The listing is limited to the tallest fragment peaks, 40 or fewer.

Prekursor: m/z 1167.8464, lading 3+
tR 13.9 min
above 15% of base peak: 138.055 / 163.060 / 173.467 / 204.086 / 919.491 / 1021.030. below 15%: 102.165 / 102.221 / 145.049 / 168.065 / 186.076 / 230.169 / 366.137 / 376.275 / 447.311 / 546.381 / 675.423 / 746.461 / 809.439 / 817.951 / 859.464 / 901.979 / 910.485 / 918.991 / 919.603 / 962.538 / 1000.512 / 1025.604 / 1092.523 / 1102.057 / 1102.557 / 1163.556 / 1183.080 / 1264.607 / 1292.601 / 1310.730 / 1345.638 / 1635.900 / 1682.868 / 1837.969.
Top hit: [+229.1629]-SLN[+1864.6342]ESEAEVAK[+229.1629] as its M+2 isotope (prob. 0.90)
Monoisotopic mass: 3498.5270 Da
Explained intensity: 68%
Cleavages seen: 6 of 10
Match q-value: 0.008
Taxon: Chaetomium thermophilum
Observed mass: 3500.517 Da (M+2 peak)
Residues the ladder does not order: S1-E4, S5-E6
Fragment ions: y1 at 376.275, y2 at 447.311, y3 at 546.381, y4 at 675.423, y5 at 746.461, y7 at 962.538, HexNAc fragment at 138.055, HexNAc-2H2O at 168.065, HexNAc-H2O at 186.076, HexNAc at 204.086, HexHexNAc at 366.137, Y0^2+ at 817.951, Y1^2+ at 919.491, Y2^2+ at 1021.030, Y3^2+ at 1102.057, Y4^2+ at 1183.080, Y1 at 1837.969, tag ion at 230.169, Y3^2+ isotope at 1102.557

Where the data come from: The origin of the sample is Thermochaetoides thermophila. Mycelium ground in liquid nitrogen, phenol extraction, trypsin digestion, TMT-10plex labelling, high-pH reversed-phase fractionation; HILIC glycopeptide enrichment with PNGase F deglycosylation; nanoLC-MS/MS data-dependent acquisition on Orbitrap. Cleavage enzyme: trypsin. Acquisition: HCD on Q Exactive Plus.